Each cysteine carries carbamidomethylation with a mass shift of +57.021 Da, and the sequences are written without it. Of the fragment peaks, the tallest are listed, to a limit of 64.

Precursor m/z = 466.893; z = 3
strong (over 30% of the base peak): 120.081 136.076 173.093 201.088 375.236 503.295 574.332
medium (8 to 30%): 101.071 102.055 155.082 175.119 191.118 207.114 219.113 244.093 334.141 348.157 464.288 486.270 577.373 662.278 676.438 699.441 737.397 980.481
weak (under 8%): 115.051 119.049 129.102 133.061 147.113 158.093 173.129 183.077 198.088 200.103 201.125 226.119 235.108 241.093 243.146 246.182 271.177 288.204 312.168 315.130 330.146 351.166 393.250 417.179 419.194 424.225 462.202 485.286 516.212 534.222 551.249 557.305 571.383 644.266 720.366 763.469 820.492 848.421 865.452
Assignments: 175.119 = y1 +R, 288.204 = y2 +I, 375.236 = y3 +S, 503.295 = y4 +Q, 574.332 = y5 +A, 737.397 = y6 +Y, 865.452 = y7 +Q, 980.481 = y8 +D, 201.088 = b2 +AE, 348.157 = b3 +F, 419.194 = b4 +A, 534.222 = b5 +D, 662.278 = b6 +Q, 158.093 = y1-NH3, 271.177 = y2-NH3, 485.286 = y4-H2O, 486.270 = y4-NH3, 243.146 = y4-H2O++, 557.305 = y5-NH3, 720.366 = y6-NH3, 848.421 = y7-NH3, 424.225 = y7-H2O++, 183.077 = b2-H2O, 330.146 = b3-H2O, 516.212 = b5-H2O, 644.266 = b6-H2O, 173.093 = a2, 173.129 = SI-CO internal, 191.118 = FA-CO internal, 200.103 = AQ internal, 201.125 = SI internal, 207.114 = YA-CO internal, 219.113 = FA internal, 235.108 = YA internal, 244.093 = DQ internal, 315.130 = ADQ internal, 334.141 = FAD internal, 462.202 = FADQ internal, 101.071 = imm Q, 102.055 = imm E, 120.081 = imm F, 136.076 = imm Y
Match: AEFADQYAQSIR, probability 99%
Modifications: none
Theoretical neutral mass: 1397.6575 Da
Backbone bonds with an ion: 10 of 11
From protein: Flagellar hook protein FlgE (flgE-1, Q885A0)
Neutral mass: 1397.657 Da
Stretches of unproven order: A1-E2
Likely also present: GGGSVIAFVK/2 at m/z 467.77, with 115.051 = b2, 147.113 = y1, 246.182 = y2, 393.250 = y3, 464.288 = y4, 577.373 = y5, 676.438 = y6, 763.469 = y7, 820.492 = y8

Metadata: Proteolysis was carried out with trypsin. Run on Q Exactive, fragmented with HCD.